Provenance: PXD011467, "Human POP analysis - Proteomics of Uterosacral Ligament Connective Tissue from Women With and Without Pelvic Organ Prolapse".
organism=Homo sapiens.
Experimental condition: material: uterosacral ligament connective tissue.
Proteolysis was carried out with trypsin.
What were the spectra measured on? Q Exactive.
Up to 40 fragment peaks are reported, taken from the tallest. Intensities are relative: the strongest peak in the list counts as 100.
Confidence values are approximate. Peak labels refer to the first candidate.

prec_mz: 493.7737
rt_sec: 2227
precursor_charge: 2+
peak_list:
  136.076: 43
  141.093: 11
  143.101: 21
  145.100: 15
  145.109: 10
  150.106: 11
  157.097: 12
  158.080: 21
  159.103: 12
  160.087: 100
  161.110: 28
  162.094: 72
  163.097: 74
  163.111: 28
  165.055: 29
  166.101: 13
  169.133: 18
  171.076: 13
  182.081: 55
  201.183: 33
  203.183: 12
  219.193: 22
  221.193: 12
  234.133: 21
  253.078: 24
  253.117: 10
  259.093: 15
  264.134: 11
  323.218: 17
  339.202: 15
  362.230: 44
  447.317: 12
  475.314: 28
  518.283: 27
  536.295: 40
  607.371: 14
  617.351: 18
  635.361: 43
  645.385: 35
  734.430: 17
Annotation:
mz,ion
136.076,Y immonium
182.081,y1
253.117,y2
362.230,b1
518.283,b3-H2O
536.295,b3
607.371,a4
617.351,b4-H2O
635.361,b4
734.430,b5
Match: [+304.2054]-GSSVVAY
P(correct): 98%
Not ruled out: none close
Formula: C37[13C]7H71N10[15N]O14 | Precursor error: -5.9 ppm | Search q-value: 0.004 | Cleavage: one end was not made by the enzyme